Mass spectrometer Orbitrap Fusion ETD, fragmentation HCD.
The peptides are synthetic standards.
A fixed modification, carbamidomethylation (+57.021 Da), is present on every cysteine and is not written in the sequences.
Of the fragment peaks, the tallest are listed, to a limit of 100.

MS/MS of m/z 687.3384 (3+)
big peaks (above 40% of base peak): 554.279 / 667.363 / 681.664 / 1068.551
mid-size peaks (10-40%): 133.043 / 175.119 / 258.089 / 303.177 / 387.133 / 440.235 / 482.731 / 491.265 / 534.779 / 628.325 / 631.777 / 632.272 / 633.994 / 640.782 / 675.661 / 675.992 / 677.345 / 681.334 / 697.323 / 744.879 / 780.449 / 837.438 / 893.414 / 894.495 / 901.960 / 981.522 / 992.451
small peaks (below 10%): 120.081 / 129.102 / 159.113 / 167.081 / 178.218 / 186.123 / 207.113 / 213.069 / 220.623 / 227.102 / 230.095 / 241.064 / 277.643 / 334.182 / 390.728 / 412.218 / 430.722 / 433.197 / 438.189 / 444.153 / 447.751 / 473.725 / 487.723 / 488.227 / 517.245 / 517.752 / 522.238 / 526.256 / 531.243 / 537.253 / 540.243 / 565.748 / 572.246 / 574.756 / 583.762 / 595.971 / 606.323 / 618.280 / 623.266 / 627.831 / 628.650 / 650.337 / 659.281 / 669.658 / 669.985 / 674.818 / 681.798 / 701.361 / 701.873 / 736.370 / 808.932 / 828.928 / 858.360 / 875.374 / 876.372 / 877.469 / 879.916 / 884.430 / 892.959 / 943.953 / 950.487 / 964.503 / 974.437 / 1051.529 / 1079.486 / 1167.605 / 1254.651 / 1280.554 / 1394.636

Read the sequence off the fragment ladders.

A neutral mass of 2058.993 Da follows from the precursor at m/z 687.3384 with charge 3+.

Series: y; read from: C-terminus; start: water plus a proton (19.018):
y1 175.119: +156.101 = R
y2 303.177: +128.058 = Q
y3 440.235: +137.058 = H
y4 554.279: +114.044 = N
y5 667.363: +113.084 = L/I
y6 780.449: +113.086 = L/I
y7 894.495: +114.046 = N
y8 981.522: +87.027 = S
y9 1068.551: +87.029 = S
y11 1254.651: +186.100 = a gap consistent with S + V
The whole peptide (MH+) lies 805.35 above the last y ion, matching an unread stretch

Take a proton (1.007) as the start and read the b series from the N-terminus:
b2 227.102: +226.095 = a gap consistent with E + P
b3 387.133: +160.031 = C(+57.02)
b4 444.153: +57.020 = G
b5 572.246: +128.093 = K
b6 659.281: +87.035 = S
b 992.451: +333.170 = an unread stretch
b 1079.486: +87.035 = S
b 1280.554: +201.068 = a gap consistent with N + S

Joining the ladders at b 659.281 and y 1254.651: 147.08 = F

That gives [gap 226.095]CGKSF[gap 186.100]SSNLLNHQR; these steps do not settle the rest. Mass does not tell L from I, so L stands for either.

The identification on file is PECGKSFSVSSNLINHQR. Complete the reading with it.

226.095: PE, 226.095 by calculation
186.100: SV, 186.100 by calculation
The whole peptide comes to 2058.991 Da, against 2058.993 measured.

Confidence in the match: 99%
Labelled peaks:
120.081 → immonium F
133.043 → immonium C(cam)
175.119 → y1
186.123 → internal GK
220.623 → y3++
227.102 → b2
277.643 → y4++
303.177 → y2
334.182 → y5++
387.133 → b3
390.728 → y6++
438.189 → b8-H2O++
440.235 → y3
444.153 → b4
447.751 → y7++
487.723 → b9-H2O++
488.227 → b9-H2O++ 13C
491.265 → y8++
531.243 → b10-H2O++
534.779 → y9++
537.253 → y4-NH3
540.243 → b10++
554.279 → y4
572.246 → b5
574.756 → b11-H2O++
583.762 → b11++
627.831 → y11++
631.777 → b12-H2O++
632.272 → b12-NH3++
640.782 → b12++
650.337 → y5-NH3
659.281 → b6
667.363 → y5
681.334 → prec-H2O+++
681.664 → prec-NH3+++
697.323 → b13++
701.361 → y12++
701.873 → y12++ 13C
736.370 → y13-NH3++
744.879 → y13++
780.449 → y6
808.932 → y14++
828.928 → y15-NH3++
837.438 → y15++
875.374 → b8-H2O
877.469 → y7-NH3
894.495 → y7
964.503 → y8-NH3
974.437 → b9-H2O
981.522 → y8
992.451 → b9
1051.529 → y9-NH3
1068.551 → y9
1079.486 → b10
1254.651 → y11
1280.554 → b12